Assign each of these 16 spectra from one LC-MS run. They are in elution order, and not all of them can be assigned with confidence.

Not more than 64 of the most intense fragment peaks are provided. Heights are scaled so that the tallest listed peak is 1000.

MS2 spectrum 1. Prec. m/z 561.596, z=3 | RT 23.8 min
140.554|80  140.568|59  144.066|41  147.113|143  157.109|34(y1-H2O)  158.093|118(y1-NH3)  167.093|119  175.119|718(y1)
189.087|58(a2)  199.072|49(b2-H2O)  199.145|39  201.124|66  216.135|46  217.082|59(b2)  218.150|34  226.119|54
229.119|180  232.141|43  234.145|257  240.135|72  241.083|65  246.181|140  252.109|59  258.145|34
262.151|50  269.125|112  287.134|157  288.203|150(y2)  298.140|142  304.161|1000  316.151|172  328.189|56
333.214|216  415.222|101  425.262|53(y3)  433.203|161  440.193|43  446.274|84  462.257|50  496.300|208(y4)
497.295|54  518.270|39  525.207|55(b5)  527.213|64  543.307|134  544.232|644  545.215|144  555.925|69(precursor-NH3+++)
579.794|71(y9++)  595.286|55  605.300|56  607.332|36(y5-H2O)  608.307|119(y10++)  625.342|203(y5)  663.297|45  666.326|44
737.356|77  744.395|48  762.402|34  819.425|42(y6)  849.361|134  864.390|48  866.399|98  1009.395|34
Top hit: DTNHGPQNH(cam)EAHLR (0.65); else DTNH(cam)GPQNHEAHLR (0.05); else something unlisted (0.30)

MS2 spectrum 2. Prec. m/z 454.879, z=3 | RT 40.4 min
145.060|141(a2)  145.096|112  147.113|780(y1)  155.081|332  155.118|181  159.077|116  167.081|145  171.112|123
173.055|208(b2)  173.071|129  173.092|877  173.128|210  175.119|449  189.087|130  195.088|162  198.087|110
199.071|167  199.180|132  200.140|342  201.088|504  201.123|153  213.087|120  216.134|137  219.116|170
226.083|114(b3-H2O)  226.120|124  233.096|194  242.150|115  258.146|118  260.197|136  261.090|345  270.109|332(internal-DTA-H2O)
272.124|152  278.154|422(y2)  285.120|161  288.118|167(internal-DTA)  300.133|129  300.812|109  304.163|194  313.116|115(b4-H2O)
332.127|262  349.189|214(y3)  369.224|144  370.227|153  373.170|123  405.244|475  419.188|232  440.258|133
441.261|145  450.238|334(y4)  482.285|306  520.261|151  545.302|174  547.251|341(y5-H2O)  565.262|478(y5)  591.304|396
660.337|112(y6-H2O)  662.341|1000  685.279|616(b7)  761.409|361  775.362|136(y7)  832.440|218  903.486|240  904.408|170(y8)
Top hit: GDASKED(-h2o)IDTAMK (0.80); else something unlisted (0.20)

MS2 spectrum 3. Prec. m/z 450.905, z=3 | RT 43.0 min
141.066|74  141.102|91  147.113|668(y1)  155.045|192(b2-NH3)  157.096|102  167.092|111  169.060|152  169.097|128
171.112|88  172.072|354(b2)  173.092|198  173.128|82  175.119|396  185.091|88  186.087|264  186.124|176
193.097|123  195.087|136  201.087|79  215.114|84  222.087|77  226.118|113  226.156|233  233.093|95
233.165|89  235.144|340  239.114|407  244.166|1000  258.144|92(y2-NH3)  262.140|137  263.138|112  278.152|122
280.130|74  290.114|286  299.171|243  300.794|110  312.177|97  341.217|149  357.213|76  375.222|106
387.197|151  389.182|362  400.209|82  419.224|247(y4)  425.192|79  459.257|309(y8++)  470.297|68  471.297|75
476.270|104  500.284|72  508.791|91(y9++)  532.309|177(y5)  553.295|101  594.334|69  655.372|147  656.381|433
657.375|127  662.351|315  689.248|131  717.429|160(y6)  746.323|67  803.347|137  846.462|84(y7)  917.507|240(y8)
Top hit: GNYVAEK(cam)ISGQK (0.75); else something unlisted (0.25)

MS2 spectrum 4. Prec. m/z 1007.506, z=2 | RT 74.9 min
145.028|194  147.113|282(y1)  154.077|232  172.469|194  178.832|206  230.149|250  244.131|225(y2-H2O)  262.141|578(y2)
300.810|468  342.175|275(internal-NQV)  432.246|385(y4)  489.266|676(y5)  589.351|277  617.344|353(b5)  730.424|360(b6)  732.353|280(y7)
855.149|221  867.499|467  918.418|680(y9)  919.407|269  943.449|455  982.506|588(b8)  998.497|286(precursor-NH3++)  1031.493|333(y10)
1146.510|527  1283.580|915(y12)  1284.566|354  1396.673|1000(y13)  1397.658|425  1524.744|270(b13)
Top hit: KFNQVLHDIGENEGGIDK with an M+1 precursor (0.99)

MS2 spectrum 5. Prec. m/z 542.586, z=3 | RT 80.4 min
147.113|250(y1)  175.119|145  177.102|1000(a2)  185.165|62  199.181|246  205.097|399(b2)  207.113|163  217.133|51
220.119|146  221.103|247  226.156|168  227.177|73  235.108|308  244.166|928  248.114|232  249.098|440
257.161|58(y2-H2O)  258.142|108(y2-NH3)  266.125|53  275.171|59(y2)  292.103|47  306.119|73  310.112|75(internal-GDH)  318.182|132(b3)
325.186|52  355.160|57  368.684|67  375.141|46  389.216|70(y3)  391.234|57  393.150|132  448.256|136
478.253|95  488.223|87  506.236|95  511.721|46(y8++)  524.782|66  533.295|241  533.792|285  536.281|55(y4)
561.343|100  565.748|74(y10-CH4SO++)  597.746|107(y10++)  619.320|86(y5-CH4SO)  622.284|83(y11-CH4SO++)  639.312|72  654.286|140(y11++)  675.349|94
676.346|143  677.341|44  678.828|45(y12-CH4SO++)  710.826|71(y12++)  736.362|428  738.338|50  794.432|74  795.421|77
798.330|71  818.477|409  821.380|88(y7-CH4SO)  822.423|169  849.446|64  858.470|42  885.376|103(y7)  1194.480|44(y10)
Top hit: GFLIGDHSDM(ox)FNQK with an M+1 precursor (0.99)

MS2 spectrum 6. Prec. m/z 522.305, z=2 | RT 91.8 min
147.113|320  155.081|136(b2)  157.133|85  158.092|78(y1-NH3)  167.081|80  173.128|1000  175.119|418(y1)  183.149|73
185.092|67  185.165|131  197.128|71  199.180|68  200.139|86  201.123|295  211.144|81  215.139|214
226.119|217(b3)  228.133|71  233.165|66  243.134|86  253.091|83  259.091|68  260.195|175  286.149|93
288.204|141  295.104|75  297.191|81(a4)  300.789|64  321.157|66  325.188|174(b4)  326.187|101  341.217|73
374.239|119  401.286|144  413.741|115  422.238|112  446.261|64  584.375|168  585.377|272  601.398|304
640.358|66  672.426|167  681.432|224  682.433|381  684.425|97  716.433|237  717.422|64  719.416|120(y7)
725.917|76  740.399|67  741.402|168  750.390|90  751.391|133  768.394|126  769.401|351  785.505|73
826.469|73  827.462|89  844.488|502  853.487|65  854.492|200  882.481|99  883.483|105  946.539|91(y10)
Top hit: PGAVAAAAIFR (0.45); else PIM(ox)ERILR (0.25); else something unlisted (0.30)

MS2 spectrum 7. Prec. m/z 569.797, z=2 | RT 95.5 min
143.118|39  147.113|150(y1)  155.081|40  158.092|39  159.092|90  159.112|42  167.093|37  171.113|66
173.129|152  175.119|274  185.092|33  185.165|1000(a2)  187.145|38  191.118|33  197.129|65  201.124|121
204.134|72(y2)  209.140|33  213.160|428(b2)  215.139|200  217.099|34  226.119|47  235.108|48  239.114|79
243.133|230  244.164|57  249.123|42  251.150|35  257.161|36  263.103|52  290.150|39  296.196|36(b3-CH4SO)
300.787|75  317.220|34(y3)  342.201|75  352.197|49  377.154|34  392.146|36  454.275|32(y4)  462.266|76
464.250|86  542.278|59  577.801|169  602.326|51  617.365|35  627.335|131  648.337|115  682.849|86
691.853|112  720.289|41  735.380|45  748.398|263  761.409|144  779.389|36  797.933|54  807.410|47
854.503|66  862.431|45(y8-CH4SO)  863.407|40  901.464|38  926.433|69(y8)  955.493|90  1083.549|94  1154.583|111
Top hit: VIM(ox)MGHHLGK (0.60); else VIMM(ox)GHHLGK (0.35)

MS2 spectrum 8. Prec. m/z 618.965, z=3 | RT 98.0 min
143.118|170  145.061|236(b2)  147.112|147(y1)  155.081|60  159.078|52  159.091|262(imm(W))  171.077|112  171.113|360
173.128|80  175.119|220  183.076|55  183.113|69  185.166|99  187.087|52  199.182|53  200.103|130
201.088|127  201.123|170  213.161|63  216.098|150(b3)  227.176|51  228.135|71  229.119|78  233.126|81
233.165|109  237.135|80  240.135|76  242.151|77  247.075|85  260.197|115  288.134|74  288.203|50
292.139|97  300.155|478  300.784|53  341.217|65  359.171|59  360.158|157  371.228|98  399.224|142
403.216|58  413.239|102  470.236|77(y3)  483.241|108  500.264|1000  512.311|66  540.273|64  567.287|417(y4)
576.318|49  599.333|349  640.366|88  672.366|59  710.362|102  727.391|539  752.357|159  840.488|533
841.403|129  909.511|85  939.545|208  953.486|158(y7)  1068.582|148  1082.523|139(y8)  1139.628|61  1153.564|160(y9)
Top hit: SGAQATWAELSWPH(cam)EK (0.70); else SGAQATWAELSWPHE(cam)K (0.05); else something unlisted (0.25)

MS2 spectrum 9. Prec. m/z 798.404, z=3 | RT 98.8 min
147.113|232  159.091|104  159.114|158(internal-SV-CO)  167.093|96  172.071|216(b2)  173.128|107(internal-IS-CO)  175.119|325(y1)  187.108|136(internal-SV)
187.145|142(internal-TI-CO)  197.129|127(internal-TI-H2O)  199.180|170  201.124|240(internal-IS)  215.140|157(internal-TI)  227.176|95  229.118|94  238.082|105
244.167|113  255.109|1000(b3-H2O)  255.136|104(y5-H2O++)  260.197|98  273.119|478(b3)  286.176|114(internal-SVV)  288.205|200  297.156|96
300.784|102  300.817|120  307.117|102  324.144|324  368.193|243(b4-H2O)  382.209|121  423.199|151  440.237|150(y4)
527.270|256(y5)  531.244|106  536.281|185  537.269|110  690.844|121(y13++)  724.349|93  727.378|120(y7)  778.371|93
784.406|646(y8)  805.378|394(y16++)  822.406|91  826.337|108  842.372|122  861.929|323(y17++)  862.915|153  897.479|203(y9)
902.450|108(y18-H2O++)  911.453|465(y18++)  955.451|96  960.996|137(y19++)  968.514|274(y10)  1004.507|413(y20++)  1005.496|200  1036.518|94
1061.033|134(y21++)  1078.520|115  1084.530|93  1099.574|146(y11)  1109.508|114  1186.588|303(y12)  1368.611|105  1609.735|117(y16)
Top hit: NGTISVVLGGDH(cam)SMAIGSISGHAR (0.90)

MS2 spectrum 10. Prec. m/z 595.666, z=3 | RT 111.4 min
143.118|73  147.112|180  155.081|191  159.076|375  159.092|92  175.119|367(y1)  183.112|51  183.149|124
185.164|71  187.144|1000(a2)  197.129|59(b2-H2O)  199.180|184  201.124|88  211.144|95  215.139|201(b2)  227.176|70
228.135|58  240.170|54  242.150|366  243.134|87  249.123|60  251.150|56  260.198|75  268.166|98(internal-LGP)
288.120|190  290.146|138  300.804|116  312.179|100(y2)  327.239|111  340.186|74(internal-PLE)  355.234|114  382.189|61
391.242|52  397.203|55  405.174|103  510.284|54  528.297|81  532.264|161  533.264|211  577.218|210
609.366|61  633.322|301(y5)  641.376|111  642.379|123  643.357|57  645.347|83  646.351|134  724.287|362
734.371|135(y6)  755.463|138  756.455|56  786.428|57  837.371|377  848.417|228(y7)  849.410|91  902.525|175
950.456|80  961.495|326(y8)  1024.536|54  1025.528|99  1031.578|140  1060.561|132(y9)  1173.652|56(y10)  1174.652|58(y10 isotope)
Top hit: TLGPLELVLNTPSHHR with an M+1 precursor (0.99)

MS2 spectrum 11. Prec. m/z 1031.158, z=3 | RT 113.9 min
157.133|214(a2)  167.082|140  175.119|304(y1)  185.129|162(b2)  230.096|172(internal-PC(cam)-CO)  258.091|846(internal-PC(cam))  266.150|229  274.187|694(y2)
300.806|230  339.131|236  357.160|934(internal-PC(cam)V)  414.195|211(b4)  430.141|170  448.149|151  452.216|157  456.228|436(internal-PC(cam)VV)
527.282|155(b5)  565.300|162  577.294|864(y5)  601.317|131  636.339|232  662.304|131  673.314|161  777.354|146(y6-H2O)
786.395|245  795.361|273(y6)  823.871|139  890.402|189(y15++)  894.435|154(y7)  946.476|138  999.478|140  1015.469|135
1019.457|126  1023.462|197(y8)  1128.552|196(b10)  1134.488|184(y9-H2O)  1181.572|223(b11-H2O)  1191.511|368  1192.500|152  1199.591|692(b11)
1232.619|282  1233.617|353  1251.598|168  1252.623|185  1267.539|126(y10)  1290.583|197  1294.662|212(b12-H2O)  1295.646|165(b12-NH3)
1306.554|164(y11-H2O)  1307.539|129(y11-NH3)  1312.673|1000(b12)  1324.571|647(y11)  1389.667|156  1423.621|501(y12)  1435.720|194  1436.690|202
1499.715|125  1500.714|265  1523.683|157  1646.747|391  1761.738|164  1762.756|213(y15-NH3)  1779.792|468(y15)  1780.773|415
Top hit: ALNDLKDQTEAIPC(cam)VVGDEEVW(diox)TSDVR (0.90)

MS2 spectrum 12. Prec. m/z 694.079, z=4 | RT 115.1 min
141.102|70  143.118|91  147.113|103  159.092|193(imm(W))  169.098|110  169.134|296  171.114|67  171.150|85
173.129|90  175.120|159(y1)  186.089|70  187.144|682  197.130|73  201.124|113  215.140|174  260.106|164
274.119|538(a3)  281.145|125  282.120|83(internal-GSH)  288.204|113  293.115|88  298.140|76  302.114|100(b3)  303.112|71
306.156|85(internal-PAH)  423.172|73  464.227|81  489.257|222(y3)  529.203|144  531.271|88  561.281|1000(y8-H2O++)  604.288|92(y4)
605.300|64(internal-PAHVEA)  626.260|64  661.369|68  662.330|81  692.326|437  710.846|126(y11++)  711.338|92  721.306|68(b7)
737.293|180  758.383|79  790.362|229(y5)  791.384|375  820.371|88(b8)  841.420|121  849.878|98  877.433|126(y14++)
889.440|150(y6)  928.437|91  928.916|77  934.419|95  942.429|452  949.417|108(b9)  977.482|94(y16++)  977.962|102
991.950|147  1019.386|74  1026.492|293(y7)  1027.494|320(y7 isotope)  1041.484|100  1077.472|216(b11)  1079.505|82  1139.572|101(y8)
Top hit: D(-h2o)GFNPAHVEAGLYGSHIHVWDWQR (0.80); else something unlisted (0.20)

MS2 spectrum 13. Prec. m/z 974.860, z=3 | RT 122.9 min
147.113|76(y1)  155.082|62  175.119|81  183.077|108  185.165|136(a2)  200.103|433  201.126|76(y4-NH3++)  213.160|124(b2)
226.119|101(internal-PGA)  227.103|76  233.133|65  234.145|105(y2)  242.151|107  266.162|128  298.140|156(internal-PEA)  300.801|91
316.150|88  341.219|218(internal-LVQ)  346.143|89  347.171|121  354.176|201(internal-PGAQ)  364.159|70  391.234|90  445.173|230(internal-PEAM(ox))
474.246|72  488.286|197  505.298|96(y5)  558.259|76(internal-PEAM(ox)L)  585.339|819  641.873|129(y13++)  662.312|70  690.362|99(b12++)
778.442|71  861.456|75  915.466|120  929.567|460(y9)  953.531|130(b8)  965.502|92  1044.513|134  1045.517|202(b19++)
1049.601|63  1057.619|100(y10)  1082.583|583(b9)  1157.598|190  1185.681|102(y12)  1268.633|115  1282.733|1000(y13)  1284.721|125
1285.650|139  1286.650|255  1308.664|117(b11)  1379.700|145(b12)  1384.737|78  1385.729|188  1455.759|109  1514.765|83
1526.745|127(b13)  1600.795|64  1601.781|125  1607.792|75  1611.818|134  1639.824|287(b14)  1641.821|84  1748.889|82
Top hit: VLVQVREEEPEAM(ox)LPGAQPTLISAISK with an M+1 precursor (0.98)

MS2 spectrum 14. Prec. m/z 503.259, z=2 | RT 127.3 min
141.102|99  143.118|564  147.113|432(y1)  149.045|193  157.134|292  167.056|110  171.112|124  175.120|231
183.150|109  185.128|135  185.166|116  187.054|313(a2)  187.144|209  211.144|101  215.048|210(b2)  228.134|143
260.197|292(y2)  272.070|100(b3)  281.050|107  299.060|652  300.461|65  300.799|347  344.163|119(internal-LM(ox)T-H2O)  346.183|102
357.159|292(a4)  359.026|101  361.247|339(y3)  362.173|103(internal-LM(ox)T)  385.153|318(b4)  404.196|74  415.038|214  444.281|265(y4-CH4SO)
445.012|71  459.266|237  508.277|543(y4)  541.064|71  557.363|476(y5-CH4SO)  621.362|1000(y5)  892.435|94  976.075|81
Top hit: C(pyrocam)AGLLM(ox)TLK (0.75); else something unlisted (0.25)

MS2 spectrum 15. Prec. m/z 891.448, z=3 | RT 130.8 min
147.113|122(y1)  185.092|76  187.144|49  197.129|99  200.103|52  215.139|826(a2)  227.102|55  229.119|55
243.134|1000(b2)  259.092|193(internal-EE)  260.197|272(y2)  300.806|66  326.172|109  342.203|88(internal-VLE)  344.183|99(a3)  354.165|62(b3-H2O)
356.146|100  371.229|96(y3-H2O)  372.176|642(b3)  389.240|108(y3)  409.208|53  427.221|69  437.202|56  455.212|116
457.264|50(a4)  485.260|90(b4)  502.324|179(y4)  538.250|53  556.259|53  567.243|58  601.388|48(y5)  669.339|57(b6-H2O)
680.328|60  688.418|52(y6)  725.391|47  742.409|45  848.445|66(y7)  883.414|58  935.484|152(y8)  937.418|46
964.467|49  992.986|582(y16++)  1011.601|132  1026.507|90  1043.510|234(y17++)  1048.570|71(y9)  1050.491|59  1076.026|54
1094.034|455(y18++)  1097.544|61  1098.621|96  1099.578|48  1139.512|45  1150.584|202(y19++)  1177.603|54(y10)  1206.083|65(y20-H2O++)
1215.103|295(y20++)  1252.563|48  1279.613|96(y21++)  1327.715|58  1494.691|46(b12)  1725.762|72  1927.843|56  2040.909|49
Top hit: IEELTTPYFRDEELSC(cam)SVLELK with an M+1 precursor (0.99)

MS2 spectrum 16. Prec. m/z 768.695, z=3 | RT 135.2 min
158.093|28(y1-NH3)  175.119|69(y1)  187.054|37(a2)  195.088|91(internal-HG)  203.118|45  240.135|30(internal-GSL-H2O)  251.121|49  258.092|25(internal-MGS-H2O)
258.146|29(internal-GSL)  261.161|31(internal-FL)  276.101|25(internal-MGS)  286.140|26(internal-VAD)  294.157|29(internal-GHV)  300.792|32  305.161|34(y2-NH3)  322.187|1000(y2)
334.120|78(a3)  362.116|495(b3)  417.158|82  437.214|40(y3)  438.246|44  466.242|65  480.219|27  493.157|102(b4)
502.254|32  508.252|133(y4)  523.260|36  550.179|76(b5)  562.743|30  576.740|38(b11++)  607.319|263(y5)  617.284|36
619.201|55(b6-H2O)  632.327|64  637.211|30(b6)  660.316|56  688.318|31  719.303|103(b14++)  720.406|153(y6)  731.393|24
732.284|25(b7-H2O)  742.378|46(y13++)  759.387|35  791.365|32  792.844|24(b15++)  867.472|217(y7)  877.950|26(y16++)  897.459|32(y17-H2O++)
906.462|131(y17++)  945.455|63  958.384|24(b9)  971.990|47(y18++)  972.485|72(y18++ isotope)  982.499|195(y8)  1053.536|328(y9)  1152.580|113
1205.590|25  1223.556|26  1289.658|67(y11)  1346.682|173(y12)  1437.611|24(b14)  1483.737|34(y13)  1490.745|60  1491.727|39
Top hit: C(pyrocam)AFMGSLAHGHVADFLVADFR (0.70); else something unlisted (0.30)

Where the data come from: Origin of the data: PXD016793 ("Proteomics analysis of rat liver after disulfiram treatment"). Species of origin: Rattus norvegicus. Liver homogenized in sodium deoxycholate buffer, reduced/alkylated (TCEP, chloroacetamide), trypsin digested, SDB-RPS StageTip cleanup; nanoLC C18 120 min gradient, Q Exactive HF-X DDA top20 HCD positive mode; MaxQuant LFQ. Recorded for this sample: strain: Sprague-Dawley; material: liver; treatment: disulfiram; dose: 100 mg/kg body weight; medium: standard diet; time: 12 weeks. Digestion enzyme: trypsin. Fragmented using HCD.